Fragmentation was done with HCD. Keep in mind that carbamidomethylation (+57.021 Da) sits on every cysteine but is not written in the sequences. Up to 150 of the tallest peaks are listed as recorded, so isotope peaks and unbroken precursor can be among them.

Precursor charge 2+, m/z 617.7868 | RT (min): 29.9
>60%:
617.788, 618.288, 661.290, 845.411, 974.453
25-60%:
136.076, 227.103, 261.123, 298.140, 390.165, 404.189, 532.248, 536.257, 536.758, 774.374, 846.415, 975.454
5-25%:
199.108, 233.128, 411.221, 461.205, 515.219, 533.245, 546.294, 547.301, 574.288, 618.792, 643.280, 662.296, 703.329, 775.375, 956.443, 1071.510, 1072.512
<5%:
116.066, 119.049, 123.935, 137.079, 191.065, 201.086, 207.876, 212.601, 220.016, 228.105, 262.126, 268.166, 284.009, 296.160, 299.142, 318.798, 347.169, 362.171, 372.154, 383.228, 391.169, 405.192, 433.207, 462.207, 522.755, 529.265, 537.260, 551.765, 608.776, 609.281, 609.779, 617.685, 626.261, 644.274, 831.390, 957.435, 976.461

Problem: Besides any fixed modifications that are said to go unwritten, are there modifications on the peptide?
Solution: No modification to report.

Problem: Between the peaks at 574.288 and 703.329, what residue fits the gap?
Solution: For a gap of 129.041, the match is glutamate (E), with residue mass 129.043.

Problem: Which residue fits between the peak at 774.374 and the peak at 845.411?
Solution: The two peaks differ by 71.037; this matches alanine (A), residue mass 71.037.

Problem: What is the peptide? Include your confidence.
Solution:
1. YPEALEQGRGD (prob. 0.99)

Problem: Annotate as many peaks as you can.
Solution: 617.788 -> parent(2+) | 661.290 -> y6 | 845.411 -> y8 | 974.453 -> y9 | 618.288 -> parent(2+)+i | 536.257 -> y10(2+) | 774.374 -> y7 | 261.123 -> b2 | 532.248 -> y5 | 227.103 -> PE internal | 536.758 -> y10(2+)+i | 298.140 -> PEA internal | 136.076 -> imm(Y) | 404.189 -> y4 | 975.454 -> y9+i | 846.415 -> y8+i | 390.165 -> b3 | 233.128 -> a2 | 775.375 -> y7+i | 662.296 -> y6+i | 461.205 -> b4 | 515.219 -> y5-NH3 | 1071.510 -> y10 | 618.792 -> parent(2+)+2i | 546.294 -> a5 | 199.108 -> PE-CO internal | 1072.512 -> y10+i | 574.288 -> b5 | 956.443 -> y9-H2O | 703.329 -> b6 | 643.280 -> y6-H2O | 411.221 -> PEAL internal | 547.301 -> a5+i | 433.207 -> a4 | 299.142 -> PEA internal+i | 976.461 -> y9+2i | 405.192 -> y4+i | 522.755 -> b9(2+) | 372.154 -> b3-H2O | 391.169 -> b3+i | 609.281 -> parent-NH3(2+) | 537.260 -> y10(2+)+2i | 262.126 -> b2+i | 831.390 -> b7 | 609.779 -> parent-NH3(2+)+i | 201.086 -> EA internal | 362.171 -> a3 | 462.207 -> b4+i | 347.169 -> y3 | 228.105 -> PE internal+i | 191.065 -> y2 | 137.079 -> imm(Y)+i

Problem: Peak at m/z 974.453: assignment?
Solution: The m/z 974.453 peak is y9, meaning the last 9 residues (EALEQGRGD), charge 1+.

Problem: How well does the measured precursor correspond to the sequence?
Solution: The expected m/z is 617.7886, making the error -2.9 ppm.

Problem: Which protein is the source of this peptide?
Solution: Interleukin-36 gamma (IL36G, Q9NZH8), residues 63 to 73.